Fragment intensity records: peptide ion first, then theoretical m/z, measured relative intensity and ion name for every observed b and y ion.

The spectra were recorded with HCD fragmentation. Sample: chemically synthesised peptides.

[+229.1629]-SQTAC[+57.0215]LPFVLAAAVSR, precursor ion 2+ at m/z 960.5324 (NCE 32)
175.119, int 24 y1
262.151, int 8 y2
317.202, int 31 b1
361.219, int 5 y3
432.257, int 8 y4
445.261, int 36 b2
503.294, int 10 y5
546.308, int 35 b3
574.331, int 13 y6
617.346, int 67 b4
687.415, int 17 y7
777.376, int 61 b5
786.483, int 7 y8
890.460, int 88 b6
933.552, int 6 y9
1030.604, int 100 y10
1134.582, int 14 b8
1143.688, int 22 y11
1233.650, int 17 b9
1303.719, int 30 y12
1346.734, int 8 b10
1374.756, int 25 y13
1417.771, int 6 b11
1475.804, int 24 y14
1488.808, int 5 b12
1559.845, int 4 b13
1603.862, int 12 y15

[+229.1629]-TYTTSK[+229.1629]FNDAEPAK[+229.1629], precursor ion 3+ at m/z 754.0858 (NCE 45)
331.218, int 43 b1
376.276, int 63 y1
447.313, int 21 y2
494.281, int 24 b2
544.366, int 100 y3
570.837, int 6 b6(2+)
595.329, int 18 b3
673.408, int 7 y4
696.377, int 14 b4
701.393, int 3 b8(2+)
744.445, int 20 y5
758.906, int 24 b9(2+)
783.409, int 12 b5
794.425, int 4 b10(2+)
833.464, int 2 y11(2+)
859.472, int 5 y6
907.472, int 2 b12(2+)
965.520, int 3 y13(2+)
973.515, int 5 y7
1120.584, int 3 y8
1140.667, int 2 b6
1516.805, int 4 b9

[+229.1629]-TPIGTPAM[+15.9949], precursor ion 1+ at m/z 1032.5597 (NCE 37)
166.053, int 9 y1
237.090, int 9 y2
331.218, int 100 b1
334.143, int 35 y3
428.271, int 4 b2
435.191, int 2 y4
541.355, int 28 b3
598.376, int 45 b4
699.424, int 32 b5
702.349, int 3 y7
867.514, int 4 b7

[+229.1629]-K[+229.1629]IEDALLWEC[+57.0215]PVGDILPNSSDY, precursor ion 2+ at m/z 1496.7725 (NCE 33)
297.108, int 3 y2
471.172, int 2 y4
585.215, int 2 y5
587.428, int 7 b1
682.268, int 100 y6
700.512, int 4 b2
795.352, int 21 y7
829.555, int 6 b3
907.500, int 2 b11(2+)
944.582, int 27 b4
957.034, int 11 b12(2+)
985.545, int 4 b13(2+)
1015.619, int 9 b5
1043.058, int 43 b14(2+)
1080.484, int 1 y10
1099.600, int 15 b15(2+)
1128.703, int 20 b6
1156.142, int 8 b16(2+)
1241.787, int 32 b7
1276.606, int 4 y12
1427.866, int 11 b8
1556.909, int 11 b9
1716.939, int 5 b10

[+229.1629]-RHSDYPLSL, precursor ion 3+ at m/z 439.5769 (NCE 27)
132.102, int 30 y1
219.134, int 41 y2
363.198, int 32 b4(2+)
444.730, int 80 b5(2+)
493.256, int 57 b6(2+)
523.330, int 1 b2
549.798, int 100 b7(2+)
593.314, int 54 b8(2+)
725.389, int 4 b4
888.453, int 5 b5

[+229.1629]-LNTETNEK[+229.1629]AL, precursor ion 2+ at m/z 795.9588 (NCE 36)
132.102, int 4 y1
203.139, int 5 y2
457.297, int 45 b2
558.345, int 31 b3
560.397, int 44 y3
687.387, int 40 b4
689.440, int 16 y4
694.893, int 100 b8(2+)
730.411, int 55 b9(2+)
788.435, int 25 b5
803.482, int 15 y5
902.478, int 19 b6
904.530, int 34 y6
1031.521, int 33 b7
1033.573, int 13 y7
1134.620, int 18 y8

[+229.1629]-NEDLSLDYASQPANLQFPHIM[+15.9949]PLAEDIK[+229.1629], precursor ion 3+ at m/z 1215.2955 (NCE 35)
344.213, int 10 b1
376.276, int 38 y1
473.256, int 11 b2
489.360, int 62 y2
588.283, int 61 b3
604.387, int 14 y3
701.367, int 29 b4
706.394, int 8 y10(2+)
733.429, int 13 y4
754.921, int 20 y11(2+)
788.399, int 29 b5
804.466, int 17 y5
828.455, int 6 y12(2+)
901.483, int 21 b6
917.551, int 7 y6
1014.603, int 86 y7
1016.510, int 100 b7
1090.093, int 5 y17(2+)
1161.639, int 19 y8
1179.573, int 35 b8
1185.582, int 8 b19(2+)
1197.638, int 4 y19(2+)
1242.124, int 6 b20(2+)
1250.610, int 42 b9
1274.723, int 7 y9
1337.642, int 21 b10
1411.782, int 5 y10
1465.701, int 58 b11
1508.834, int 17 y11
1633.791, int 6 b13
1634.805, int 6 b27(2+)
1747.834, int 6 b14
1860.918, int 5 b15
1988.976, int 4 b16

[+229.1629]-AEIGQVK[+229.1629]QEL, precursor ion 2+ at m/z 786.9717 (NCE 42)
132.102, int 3 y1
301.207, int 44 b1
430.250, int 100 b2
543.334, int 29 b3
592.874, int 19 b7(2+)
600.355, int 26 b4
656.903, int 9 b8(2+)
721.424, int 8 b9(2+)
728.414, int 57 b5
746.461, int 26 y4
827.482, int 23 b6
845.529, int 14 y5
973.588, int 3 y6
1030.609, int 18 y7
1143.693, int 6 y8
1272.736, int 3 y9

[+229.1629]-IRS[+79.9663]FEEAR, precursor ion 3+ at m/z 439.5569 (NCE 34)
175.119, int 36 y1
246.156, int 100 y2
250.181, int 63 b2(2+)
333.681, int 27 b3(2+)
343.254, int 18 b1
375.199, int 46 y3
471.736, int 17 b5(2+)
499.355, int 4 b2
504.241, int 44 y4
536.257, int 17 b6(2+)
571.776, int 6 b7(2+)
651.310, int 36 y5

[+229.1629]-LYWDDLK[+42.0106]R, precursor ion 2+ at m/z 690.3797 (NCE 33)
175.119, int 64 y1
343.254, int 64 b1
345.224, int 6 y2
458.309, int 100 y3
506.318, int 26 b2
573.336, int 59 y4
688.362, int 7 y5
692.397, int 7 b3
807.424, int 32 b4
874.442, int 12 y6
922.451, int 44 b5
1035.535, int 12 b6
1037.505, int 23 y7
1205.640, int 10 b7

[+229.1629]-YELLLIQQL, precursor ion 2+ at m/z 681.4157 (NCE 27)
132.102, int 2 y1
260.160, int 25 y2
388.219, int 12 y3
501.303, int 4 y4
522.276, int 2 b2
635.360, int 9 b3
748.444, int 42 b4
861.528, int 100 b5
974.612, int 66 b6
1102.671, int 30 b7

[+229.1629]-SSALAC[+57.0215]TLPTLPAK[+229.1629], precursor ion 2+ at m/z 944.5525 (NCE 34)
317.202, int 8 b1
376.276, int 22 y1
404.234, int 9 b2
475.271, int 22 b3
544.366, int 100 y3
588.355, int 30 b4
657.450, int 12 y4
659.393, int 24 b5
758.497, int 3 y5
819.423, int 15 b6
855.550, int 70 y6
920.471, int 29 b7
968.634, int 9 y7
1033.555, int 40 b8
1069.682, int 6 y8
1229.713, int 8 y9
1231.655, int 7 b10
1300.750, int 7 y10
1344.740, int 9 b11
1413.834, int 2 y11